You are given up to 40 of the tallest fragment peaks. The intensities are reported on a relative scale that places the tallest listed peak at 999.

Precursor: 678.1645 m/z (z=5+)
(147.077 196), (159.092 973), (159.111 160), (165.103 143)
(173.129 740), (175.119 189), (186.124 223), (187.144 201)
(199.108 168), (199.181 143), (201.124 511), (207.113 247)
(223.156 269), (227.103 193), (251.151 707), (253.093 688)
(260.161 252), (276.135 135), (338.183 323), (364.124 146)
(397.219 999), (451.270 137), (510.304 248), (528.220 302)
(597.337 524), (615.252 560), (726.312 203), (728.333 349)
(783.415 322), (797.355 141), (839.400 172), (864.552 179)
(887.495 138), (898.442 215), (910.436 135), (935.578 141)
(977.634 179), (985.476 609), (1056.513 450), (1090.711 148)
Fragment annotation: y1 +Q at 147.077, y2 +L at 260.161, y3 +H at 397.219, y4 +I at 510.304, y5 +S at 597.337, y6 +W at 783.415, y7 +D at 898.442, y8 +S at 985.476, y9 +A at 1056.513, b2 +LS at 201.124, b6 at 728.333, a2 at 173.129, internal-PE-CO at 199.108, internal-IH-CO at 223.156, internal-PE at 227.103, internal-IH at 251.151, internal-HD at 253.093, internal-FQ at 276.135, internal-SIH at 338.183, internal-SIHL at 451.270, internal-FQHD at 528.220, immonium W at 159.092
Proposed peptides:
  LSFQHDPETSVLILRKPGVNVASDWSIHLQ	good
Modifications: none; Elemental formula: C153H240N42O45; Monoisotopic mass: 3385.7783 Da; Precursor error: +2.3 ppm; Share of listed intensity explained: 73%; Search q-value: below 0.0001; Protein match: Neutral alpha-glucosidase AB (GANAB, F7C4H8); Position in protein: 937-966; Protein's organism: Equus caballus; Precursor neutral mass: 3385.786 Da; Order taken from the database: L1-S2, F3-D6, P7-V21

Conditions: This sample is of Equus caballus origin. Plasma lysed in Na2CO3 with inhibitors, sonicated, urea/thiourea denatured, reduced (DTT), alkylated (iodoacetamide), Lys-C/trypsin digested, lipids precipitated with formic acid, desalted; processed in batches of 12; LC-MS/MS on Orbitrap (Exactive Plus / Exploris 480). Peptides were produced with trypsin as the protease. Fragmentation = HCD.